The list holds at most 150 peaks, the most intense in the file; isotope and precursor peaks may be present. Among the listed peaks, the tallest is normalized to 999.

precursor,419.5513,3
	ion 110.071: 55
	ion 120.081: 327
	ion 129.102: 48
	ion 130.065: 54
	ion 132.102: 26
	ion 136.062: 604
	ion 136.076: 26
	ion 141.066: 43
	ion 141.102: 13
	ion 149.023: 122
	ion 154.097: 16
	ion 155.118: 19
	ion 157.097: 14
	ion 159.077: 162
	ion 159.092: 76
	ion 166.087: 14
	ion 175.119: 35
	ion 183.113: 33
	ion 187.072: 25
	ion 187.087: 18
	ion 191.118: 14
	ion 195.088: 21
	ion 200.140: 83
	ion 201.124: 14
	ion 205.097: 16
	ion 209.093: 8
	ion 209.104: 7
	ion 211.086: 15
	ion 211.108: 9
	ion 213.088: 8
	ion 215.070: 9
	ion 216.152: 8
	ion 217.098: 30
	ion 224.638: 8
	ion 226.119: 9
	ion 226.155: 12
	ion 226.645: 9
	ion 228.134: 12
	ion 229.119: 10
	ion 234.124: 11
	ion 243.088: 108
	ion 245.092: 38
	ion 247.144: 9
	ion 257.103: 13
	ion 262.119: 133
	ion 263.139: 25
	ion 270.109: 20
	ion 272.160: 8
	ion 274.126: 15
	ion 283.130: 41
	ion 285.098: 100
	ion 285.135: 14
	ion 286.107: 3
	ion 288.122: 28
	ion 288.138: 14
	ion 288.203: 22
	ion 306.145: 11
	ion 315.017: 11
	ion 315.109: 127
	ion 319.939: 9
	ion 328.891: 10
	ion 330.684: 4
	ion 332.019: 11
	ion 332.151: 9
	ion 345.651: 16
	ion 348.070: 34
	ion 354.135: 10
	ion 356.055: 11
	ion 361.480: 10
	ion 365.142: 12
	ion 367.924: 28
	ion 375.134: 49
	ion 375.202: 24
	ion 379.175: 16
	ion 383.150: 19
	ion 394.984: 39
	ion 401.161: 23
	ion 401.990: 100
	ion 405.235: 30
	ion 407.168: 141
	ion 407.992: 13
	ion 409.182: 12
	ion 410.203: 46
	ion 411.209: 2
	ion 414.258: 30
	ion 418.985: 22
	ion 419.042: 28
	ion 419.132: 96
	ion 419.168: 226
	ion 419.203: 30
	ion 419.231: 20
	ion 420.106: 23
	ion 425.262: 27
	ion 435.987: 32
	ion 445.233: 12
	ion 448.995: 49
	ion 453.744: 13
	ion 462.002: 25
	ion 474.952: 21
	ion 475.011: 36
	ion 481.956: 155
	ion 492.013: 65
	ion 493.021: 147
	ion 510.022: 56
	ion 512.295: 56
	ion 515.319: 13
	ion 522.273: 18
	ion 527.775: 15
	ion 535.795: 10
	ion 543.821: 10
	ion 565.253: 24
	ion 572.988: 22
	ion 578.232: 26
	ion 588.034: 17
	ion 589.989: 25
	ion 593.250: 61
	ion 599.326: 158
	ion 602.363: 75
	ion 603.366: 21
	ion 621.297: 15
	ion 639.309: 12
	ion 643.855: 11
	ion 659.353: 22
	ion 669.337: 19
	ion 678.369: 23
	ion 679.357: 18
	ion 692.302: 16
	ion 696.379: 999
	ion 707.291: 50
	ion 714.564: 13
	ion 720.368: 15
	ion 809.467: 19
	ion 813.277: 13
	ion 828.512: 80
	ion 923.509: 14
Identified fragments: 110.071: imm(H); 120.081: imm(F); 159.077: a2; 175.119: y1; 187.072: b2; 288.203: y2; 306.145: a3; 375.202: internal FNL; 405.235: y7 2+; 409.182: internal PSSH; 425.262: y3; 453.744: y8-NH3 2+; 512.295: y4; 535.795: y9 2+; 599.326: y5; 678.369: y6-H2O; 679.357: y6-NH3; 696.379: y6; 809.467: y7; 923.509: y8
ID: DAFNLPSSHLR, 99%
Mods: none; Backbone bonds with an ion: 9 of 10; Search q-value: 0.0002; Species: Homo sapiens; Neutral mass: 1255.632 Da; Stretches of unproven order: D1-A2

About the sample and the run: Sample from Homo sapiens. Experimental condition: material: primary tumor tissue (colon); clinical group: colorectal adenocarcinoma; extract: HLA class I peptides (W6/32 immunoprecipitation). The workflow contained no protease digestion step. MS used: Orbitrap Ascend.